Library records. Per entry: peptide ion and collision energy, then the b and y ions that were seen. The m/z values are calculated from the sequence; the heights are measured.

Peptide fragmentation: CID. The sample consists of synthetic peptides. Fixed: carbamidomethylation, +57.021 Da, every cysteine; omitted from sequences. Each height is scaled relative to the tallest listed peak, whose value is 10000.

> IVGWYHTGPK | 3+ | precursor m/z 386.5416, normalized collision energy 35
(147.11,51) y1,(213.16,8882) b2,(244.17,1109) y2,(270.15,214) y5++,(270.18,214) b3,(301.19,306) y3,(351.68,940) y6++,(378.70,389) b6++,(402.23,547) y4,(429.22,87) b7++,
(444.72,812) y7++,(456.26,211) b4,(457.73,540) b8++,(473.23,406) y8++,(506.26,101) b9++,(522.77,10000) y9++,(539.29,650) y5,(619.32,16) b5,(702.36,1678) y6,(857.43,1) b7,
(888.44,4) y7,(914.45,17) b8,(945.46,11) y8

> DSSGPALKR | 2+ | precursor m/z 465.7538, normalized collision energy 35
(175.12,1959) y1,(203.07,451) b2,(244.17,203) y4++,(290.10,105) b3,(292.70,609) y5++,(303.21,1382) y2,(321.21,2671) y6++,(347.12,297) b4,(364.72,5142) y7++,(378.70,508) b8++,
(408.24,10000) y8++,(416.30,1033) y3,(444.17,3660) b5,(487.34,490) y4,(515.21,276) b6,(584.39,2832) y5,(628.29,674) b7,(641.41,2419) y6,(728.44,1704) y7,(756.39,209) b8,
(815.47,60) y8

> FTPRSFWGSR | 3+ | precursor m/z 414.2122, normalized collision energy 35
(160.09,5) y3++,(175.12,18) y1,(249.12,1381) b2,(251.64,6) b4++,(253.13,43) y4++,(262.15,13) y2,(295.16,2) b5++,(319.17,175) y3,(346.18,10) b3,(368.69,134) b6++,
(370.18,13) y6++,(448.23,46) y7++,(461.73,87) b7++,(490.24,11) b8++,(496.76,10000) y8++,(502.28,15) b4,(505.25,115) y4,(533.76,5) b9++,(547.28,191) y9++,(589.31,6) b5,
(652.32,17) y5,(736.38,26) b6,(739.35,2) y6

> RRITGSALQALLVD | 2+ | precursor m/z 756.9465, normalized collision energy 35
(233.11,39) y2,(313.21,145) b2,(346.20,173) y3,(426.29,127) b3,(428.26,162) b8++,(459.28,32) y4,(492.29,1570) b9++,(527.81,2406) b10++,(530.32,32) y5,(584.35,3794) b11++,
(584.36,3794) b5,(640.89,10000) b12++,(658.38,104) y6,(671.39,132) b6,(690.43,8359) b13++,(742.43,280) b7,(771.46,50) y7,(842.50,23) y8,(855.52,272) b8,(929.53,22) y9,
(983.57,119) b9,(986.55,17) y10,(1054.61,141) b10,(1087.60,42) y11,(1167.70,360) b11,(1200.68,13) y12,(1280.78,91) b12,(1356.78,77) y13

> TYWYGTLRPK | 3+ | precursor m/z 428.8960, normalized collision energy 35
(147.11,18) y1,(200.64,8) y3++,(244.17,32) y2,(257.18,18) y4++,(265.12,903) b2,(307.70,26) y5++,(336.21,116) y6++,(400.27,103) y3,(417.75,623) y7++,(451.20,67) b3,
(510.78,10000) y8++,(513.35,107) y4,(521.26,38) b8++,(569.79,40) b9++,(592.32,335) y9++,(614.26,99) b4,(614.40,99) y5,(671.28,187) b5,(671.42,187) y6,(772.33,4) b6,
(834.48,27) y7,(1041.52,1) b8

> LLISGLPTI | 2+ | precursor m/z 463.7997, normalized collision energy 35
(132.10,45) y1,(227.18,779) b2,(233.15,162) y2,(330.20,6938) y3,(340.26,905) b3,(427.29,378) b4,(443.29,436) y4,(484.31,390) b5,(500.31,91) y5,(587.34,1135) y6,
(597.40,10000) b6,(694.45,92) b7,(700.42,334) y7,(795.50,699) b8,(813.51,83) y8

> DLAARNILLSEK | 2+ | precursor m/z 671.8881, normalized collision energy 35
(229.12,474) b2,(276.16,783) y2,(300.16,354) b3,(321.17,5) b6++,(363.19,5112) y3,(371.19,92) b4,(377.71,248) b7++,(434.26,520) b8++,(476.27,2910) y4,(486.80,181) y8++,
(490.80,199) b9++,(522.31,386) y9++,(527.29,616) b5,(534.31,159) b10++,(557.83,1138) y10++,(589.36,1931) y5,(614.37,10000) y11++,(641.34,876) b6,(702.44,332) y6,(754.42,2739) b7,
(816.48,720) y7,(867.50,6406) b8,(972.58,318) y8,(980.59,9175) b9,(1043.62,419) y9,(1067.62,3108) b10,(1114.66,581) y10,(1196.66,4600) b11,(1227.74,2) y11

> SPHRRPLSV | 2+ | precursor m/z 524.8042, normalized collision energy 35
(185.09,598) b2,(205.12,1067) y2,(239.63,32) b4++,(286.18,84) y5++,(317.68,2113) b5++,(322.15,1947) b3,(364.23,768) y6++,(366.21,3796) b6++,(415.26,6318) y4,(422.75,2722) b7++,
(432.76,10000) y7++,(466.26,9331) b8++,(478.25,1159) b4,(481.29,2384) y8++,(571.36,2886) y5,(634.35,2935) b5,(727.46,1438) y6,(731.41,185) b6,(864.52,131) y7

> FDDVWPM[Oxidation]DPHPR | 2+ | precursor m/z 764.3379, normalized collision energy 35
(263.10,176) b2,(272.17,548) y2,(378.13,1204) b3,(409.23,73) y3,(433.20,374) y7++,(477.20,933) b4,(506.28,6274) y4,(526.24,814) y8++,(575.78,229) y9++,(621.31,274) y5,
(633.29,1996) y10++,(663.28,2976) b5,(677.28,66) b11++,(690.80,138) y11++,(760.33,13) b6,(768.35,20) y6,(865.40,10000) y7,(907.37,112) b7,(1022.39,2438) b8,(1051.48,2834) y8,
(1119.45,24) b9,(1150.55,87) y9,(1256.50,426) b10,(1265.57,24) y10,(1353.56,85) b11,(1380.60,49) y11

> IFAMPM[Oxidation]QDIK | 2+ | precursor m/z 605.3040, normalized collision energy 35
(260.20,622) y2,(261.16,3567) b2,(332.20,4011) b3,(374.19,687) y6++,(375.22,474) y3,(439.71,263) y7++,(463.24,1576) b4,(475.23,1200) y8++,(503.28,163) y4,(548.76,1266) y9++,
(560.29,100) b5,(650.32,105) y5,(707.33,99) b6,(747.37,10000) y6,(835.38,111) b7,(878.41,3018) y7,(949.45,8545) y8,(950.41,4692) b8,(1063.50,688) b9,(1096.52,187) y9

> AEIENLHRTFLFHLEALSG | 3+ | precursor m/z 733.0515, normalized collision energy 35
(276.16,683) y3,(314.17,887) b3,(347.19,584) y4,(404.20,224) b7++,(443.21,545) b4,(476.24,638) y5,(482.25,2467) b8++,(532.78,1913) b9++,(557.26,887) b5,(567.30,1336) y10++,
(589.32,993) y6,(606.31,2096) b10++,(617.83,10000) y11++,(662.85,3911) b11++,(670.34,4235) b6,(726.38,670) y7,(764.41,1330) y13++,(804.92,3951) b13++,(807.40,1402) b7,(820.95,636) y14++,
(861.46,5921) b14++,(873.45,1164) y8,(877.97,1243) y15++,(942.49,2574) y16++,(963.50,1043) b8,(986.53,1315) y9,(999.03,1603) y17++,(1061.56,1098) b18++,(1063.56,330) y18++,(1064.55,505) b9,
(1133.60,473) y10,(1211.62,69) b10,(1234.65,369) y11,(1324.70,252) b11,(1471.77,344) b12